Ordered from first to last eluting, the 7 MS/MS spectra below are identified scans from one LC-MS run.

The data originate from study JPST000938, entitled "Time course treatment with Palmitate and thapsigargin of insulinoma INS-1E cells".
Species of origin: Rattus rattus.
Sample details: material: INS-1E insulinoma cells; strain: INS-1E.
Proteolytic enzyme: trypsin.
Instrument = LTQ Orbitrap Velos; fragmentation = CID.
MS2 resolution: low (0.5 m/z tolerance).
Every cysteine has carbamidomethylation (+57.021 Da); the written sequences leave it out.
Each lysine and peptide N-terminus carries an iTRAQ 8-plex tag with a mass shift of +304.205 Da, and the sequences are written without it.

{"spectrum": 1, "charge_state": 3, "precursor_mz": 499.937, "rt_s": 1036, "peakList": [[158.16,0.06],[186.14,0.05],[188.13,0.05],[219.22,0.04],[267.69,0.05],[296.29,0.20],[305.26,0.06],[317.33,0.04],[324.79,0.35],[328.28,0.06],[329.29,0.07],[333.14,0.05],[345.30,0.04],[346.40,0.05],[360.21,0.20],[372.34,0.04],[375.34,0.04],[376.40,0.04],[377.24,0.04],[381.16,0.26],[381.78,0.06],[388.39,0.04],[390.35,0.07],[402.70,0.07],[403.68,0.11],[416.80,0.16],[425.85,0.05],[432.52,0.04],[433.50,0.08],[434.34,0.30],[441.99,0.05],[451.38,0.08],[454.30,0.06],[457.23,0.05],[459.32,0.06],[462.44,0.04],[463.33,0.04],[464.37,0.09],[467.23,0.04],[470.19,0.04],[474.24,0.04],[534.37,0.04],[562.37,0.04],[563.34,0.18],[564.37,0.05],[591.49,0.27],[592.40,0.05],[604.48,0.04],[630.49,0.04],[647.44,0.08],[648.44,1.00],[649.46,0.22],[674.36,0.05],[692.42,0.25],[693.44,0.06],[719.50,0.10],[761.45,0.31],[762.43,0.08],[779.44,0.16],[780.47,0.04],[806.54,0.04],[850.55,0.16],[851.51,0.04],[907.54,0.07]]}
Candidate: EEESAGGT[Dehydrated]K - 90%
Elemental formula: C49[13C]14H104N16[15N]2O23
Share of listed intensity explained: 73%
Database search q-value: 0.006
Observed mass: 1496.789 Da
Fragment ions: y3 2+ = 296.29 | y4 2+ = 324.79 | y5 2+ = 360.21 | b4-H2O 2+ = 381.16 | y6 2+ = 403.68 | b5-H2O 2+ = 416.80 | b1 = 434.34 | y1 = 451.38 | b6 2+ = 454.30 | y2 = 534.37 | b2 = 563.34 | b2 M+1 = 564.37 | y3 = 591.49 | y3 M+1 = 592.40 | y4 = 648.44 | y4 M+1 = 649.46 | b3-H2O = 674.36 | b3 = 692.42 | b3 M+1 = 693.44 | y5 = 719.50 | b4-H2O = 761.45 | b4-H2O M+1 = 762.43 | b4 = 779.44 | b4 M+1 = 780.47 | y6 = 806.54 | b5 = 850.55 | b5 M+1 = 851.51 | b6 = 907.54

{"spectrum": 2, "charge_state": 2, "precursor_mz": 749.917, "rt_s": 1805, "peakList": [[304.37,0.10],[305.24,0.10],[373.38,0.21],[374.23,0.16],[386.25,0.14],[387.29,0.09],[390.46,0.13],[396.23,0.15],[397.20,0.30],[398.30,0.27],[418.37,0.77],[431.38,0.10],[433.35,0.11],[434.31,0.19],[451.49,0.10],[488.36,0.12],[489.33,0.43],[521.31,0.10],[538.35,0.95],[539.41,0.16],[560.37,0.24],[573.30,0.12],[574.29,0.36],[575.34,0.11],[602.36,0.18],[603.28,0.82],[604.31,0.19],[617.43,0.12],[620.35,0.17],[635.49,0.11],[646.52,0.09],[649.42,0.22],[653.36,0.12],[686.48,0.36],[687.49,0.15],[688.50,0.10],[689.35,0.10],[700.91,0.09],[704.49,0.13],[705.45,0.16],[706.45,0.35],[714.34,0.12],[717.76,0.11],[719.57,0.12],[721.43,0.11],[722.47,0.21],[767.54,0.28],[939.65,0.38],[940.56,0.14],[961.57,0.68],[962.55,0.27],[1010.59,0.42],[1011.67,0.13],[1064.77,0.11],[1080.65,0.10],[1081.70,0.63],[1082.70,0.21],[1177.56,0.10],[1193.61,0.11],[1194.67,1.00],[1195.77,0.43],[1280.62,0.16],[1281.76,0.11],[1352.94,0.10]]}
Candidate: LAAGDNN[Deamidated]SK - 98%
Elemental formula: C49[13C]14H107N17[15N]2O22
Share of listed intensity explained: 45%
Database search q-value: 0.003
Observed mass: 1497.819 Da
Fragment ions: a1 = 390.46 | b1 = 418.37 | y1-H2O = 433.35 | y1-NH3 = 434.31 | y1 = 451.49 | b2 = 489.33 | y2-NH3 = 521.31 | y2 = 538.35 | y2 M+1 = 539.41 | b3 = 560.37 | b4 = 617.43 | y3-H2O = 635.49 | y3 = 653.36 | b5-H2O = 714.34 | y4 = 767.54 | y6 = 939.65 | y6 M+1 = 940.56 | b7 = 961.57 | b7 M+1 = 962.55 | y7 = 1010.59 | y7 M+1 = 1011.67 | y8 = 1081.70 | y8 M+1 = 1082.70

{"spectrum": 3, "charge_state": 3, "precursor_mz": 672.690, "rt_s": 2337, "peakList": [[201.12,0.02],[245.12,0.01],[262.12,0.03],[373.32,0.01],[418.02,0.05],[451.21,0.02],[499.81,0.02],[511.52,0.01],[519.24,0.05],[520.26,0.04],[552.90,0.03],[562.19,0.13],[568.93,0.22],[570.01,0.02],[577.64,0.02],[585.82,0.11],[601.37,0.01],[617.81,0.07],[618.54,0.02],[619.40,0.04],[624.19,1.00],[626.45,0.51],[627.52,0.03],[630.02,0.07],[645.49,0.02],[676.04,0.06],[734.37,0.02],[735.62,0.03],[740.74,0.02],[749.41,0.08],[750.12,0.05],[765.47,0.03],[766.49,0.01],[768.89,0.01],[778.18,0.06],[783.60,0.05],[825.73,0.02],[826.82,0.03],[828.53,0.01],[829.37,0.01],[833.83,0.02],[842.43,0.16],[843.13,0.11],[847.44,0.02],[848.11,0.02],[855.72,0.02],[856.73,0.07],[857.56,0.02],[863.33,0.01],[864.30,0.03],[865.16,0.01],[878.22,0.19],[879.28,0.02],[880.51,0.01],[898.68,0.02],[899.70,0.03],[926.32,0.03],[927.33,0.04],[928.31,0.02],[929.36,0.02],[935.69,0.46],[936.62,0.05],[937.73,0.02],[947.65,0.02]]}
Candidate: RKQN[Deamidated]DVFGEADQ - 95%
Elemental formula: C72[13C]14H138N24[15N]2O29
Share of listed intensity explained: 68%
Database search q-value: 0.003
Observed mass: 2015.048 Da
Fragment ions: y2 = 262.12 | y5 = 519.24 | b9 3+ = 562.19 | b4 2+ = 568.93 | b10 3+ = 585.82 | b11 3+ = 624.19 | b5 2+ = 626.45 | b6 2+ = 676.04 | b7 2+ = 749.41 | y7 = 765.47 | y7 M+1 = 766.49 | b9 2+ = 842.43 | b10 2+ = 878.22 | b11 2+ = 935.69

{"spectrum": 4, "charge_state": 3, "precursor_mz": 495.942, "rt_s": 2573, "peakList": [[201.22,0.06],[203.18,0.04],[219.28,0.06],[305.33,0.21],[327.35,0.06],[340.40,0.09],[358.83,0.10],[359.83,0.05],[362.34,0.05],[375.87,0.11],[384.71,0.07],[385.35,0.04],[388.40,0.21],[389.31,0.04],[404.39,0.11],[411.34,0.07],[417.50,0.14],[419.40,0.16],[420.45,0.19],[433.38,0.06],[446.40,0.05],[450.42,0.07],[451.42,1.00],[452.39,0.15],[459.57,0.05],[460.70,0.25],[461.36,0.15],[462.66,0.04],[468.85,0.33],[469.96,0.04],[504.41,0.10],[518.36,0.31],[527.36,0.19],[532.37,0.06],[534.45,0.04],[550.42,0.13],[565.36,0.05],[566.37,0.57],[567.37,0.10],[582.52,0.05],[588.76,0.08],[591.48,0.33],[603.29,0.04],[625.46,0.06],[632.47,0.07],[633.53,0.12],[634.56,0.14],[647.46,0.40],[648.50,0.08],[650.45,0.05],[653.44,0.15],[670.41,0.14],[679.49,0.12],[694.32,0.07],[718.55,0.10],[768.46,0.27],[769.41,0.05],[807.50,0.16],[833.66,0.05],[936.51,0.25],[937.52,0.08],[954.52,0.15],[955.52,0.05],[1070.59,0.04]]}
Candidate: GGFSDAD[Dehydrated]VK - 90%
Elemental formula: C52[13C]14H104N16[15N]2O20
Share of listed intensity explained: 61%
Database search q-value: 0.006
Observed mass: 1484.804 Da
Fragment ions: b4 2+ = 327.35 | b1 = 362.34 | b5-H2O 2+ = 375.87 | b5 2+ = 384.71 | b6-H2O 2+ = 411.34 | y5 2+ = 417.50 | b2 = 419.40 | b6 2+ = 420.45 | y1-H2O = 433.38 | y1 = 451.42 | y1 M+1 = 452.39 | y6 2+ = 460.70 | b7 2+ = 468.85 | b8 2+ = 518.36 | y2-H2O = 532.37 | y7 2+ = 534.45 | y2 = 550.42 | b3 = 566.37 | b3 M+1 = 567.37 | y3 = 647.46 | y3 M+1 = 648.50 | b4 = 653.44 | y4 = 718.55 | b5 = 768.46 | b5 M+1 = 769.41 | y5 = 833.66 | b7 = 936.51 | b7 M+1 = 937.52

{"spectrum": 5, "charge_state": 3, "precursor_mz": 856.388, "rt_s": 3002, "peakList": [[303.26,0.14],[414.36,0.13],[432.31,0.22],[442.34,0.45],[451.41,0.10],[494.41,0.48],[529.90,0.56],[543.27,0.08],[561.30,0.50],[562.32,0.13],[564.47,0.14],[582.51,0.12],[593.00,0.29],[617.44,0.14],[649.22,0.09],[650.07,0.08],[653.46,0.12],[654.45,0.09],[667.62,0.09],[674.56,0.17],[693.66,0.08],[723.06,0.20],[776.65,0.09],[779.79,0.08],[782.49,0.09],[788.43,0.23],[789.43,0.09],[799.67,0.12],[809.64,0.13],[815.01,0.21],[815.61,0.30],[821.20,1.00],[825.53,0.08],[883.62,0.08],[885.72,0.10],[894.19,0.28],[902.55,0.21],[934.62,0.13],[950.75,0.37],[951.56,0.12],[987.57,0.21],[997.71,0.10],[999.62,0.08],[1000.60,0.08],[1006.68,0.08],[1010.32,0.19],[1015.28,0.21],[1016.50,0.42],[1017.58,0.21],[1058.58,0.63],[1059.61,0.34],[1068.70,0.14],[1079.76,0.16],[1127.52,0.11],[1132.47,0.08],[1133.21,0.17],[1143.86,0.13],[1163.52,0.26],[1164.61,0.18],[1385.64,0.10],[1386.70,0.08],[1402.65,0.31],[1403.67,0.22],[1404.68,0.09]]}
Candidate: HPDFADACGLM[Dioxidation]NNNIEEQR - 85%; alternatively something else - 15%
Elemental formula: C98[13C]7H163N32[15N]O38S2
Share of listed intensity explained: 46%
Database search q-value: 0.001
Observed mass: 2566.142 Da
Fragment ions: y2 = 303.26 | a1 = 414.36 | y3 = 432.31 | b1 = 442.34 | b6 2+ = 494.41 | b7 2+ = 529.90 | y4-H2O = 543.27 | y4 = 561.30 | y4 M+1 = 562.32 | b11 2+ = 776.65 | y6 = 788.43 | y6 M+1 = 789.43 | y7 = 902.55 | b6 = 987.57 | y8-NH3 = 999.62 | y17-NH3 2+ = 1006.68 | y17 2+ = 1015.28 | y8 = 1016.50 | y8 M+1 = 1017.58 | b7 = 1058.58 | b7 M+1 = 1059.61 | b16 2+ = 1068.70 | b17 2+ = 1133.21

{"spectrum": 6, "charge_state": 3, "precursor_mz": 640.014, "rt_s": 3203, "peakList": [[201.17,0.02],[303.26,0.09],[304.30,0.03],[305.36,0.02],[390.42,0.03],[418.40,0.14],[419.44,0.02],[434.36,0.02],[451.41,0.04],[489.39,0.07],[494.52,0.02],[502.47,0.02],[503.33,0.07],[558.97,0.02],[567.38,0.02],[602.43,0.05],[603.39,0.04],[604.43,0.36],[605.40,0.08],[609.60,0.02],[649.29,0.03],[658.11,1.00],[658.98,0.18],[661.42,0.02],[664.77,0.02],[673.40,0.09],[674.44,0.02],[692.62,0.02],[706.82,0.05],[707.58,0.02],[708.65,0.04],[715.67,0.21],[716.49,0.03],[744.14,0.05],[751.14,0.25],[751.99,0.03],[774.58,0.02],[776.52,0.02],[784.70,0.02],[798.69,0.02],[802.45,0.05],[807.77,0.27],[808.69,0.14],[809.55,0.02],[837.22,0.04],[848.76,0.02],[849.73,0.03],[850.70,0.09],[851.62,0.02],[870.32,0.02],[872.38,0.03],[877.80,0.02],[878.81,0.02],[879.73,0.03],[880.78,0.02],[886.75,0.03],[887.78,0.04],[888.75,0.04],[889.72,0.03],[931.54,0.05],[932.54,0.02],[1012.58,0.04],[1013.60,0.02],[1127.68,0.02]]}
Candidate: LAN[Deamidated]GLGREEAVAEGAR - 98%
Elemental formula: C73[13C]7H136N25[15N]O28
Share of listed intensity explained: 62%
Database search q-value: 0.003
Observed mass: 1917.020 Da
Fragment ions: y3 = 303.26 | a1 = 390.42 | b1 = 418.40 | b1 M+1 = 419.44 | b2 = 489.39 | y5 = 503.33 | b8 2+ = 558.97 | y6 = 602.43 | b3 = 604.43 | b3 M+1 = 605.40 | y13 2+ = 658.11 | b4 = 661.42 | y7 = 673.40 | y7 M+1 = 674.44 | b11 2+ = 708.65 | y14 2+ = 715.67 | b12 2+ = 744.14 | y15 2+ = 751.14 | b5 = 774.58 | y8 = 802.45 | y9 = 931.54 | y9 M+1 = 932.54

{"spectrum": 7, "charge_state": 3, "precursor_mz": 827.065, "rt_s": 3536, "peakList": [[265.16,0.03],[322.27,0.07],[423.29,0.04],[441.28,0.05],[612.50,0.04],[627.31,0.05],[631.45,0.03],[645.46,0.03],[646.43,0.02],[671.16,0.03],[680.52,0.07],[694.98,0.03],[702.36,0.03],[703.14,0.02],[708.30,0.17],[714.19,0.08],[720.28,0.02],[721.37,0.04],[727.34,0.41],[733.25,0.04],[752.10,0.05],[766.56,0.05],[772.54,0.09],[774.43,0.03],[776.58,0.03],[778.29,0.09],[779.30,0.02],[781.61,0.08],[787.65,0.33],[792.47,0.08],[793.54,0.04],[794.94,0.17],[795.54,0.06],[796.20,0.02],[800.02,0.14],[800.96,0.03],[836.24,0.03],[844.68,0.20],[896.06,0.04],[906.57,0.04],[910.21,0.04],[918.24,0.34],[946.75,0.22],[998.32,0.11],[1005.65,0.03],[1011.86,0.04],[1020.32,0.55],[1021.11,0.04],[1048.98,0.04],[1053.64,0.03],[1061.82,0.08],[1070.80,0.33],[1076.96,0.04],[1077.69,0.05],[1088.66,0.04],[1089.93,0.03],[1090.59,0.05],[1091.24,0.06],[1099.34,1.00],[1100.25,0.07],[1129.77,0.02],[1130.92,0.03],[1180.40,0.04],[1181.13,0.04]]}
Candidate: TKEEM[Dioxidation]ENANFGFTGYT - 85%; alternatively something else - 15%
Elemental formula: C94[13C]14H163N25[15N]2O37S
Share of listed intensity explained: 56%
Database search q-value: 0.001
Observed mass: 2478.173 Da
Fragment ions: y2-H2O = 265.16 | y3-H2O = 322.27 | y4-H2O = 423.29 | y4 = 441.28 | y6-H2O = 627.31 | y6 = 645.46 | y7-H2O = 774.43 | b8 2+ = 787.65 | y7 = 792.47 | y7 M+1 = 793.54 | b9 2+ = 844.68 | y8 = 906.57 | b10 2+ = 918.24 | b11 2+ = 946.75 | b12 2+ = 1020.32 | b13-H2O 2+ = 1061.82 | b13 2+ = 1070.80 | b14 2+ = 1099.34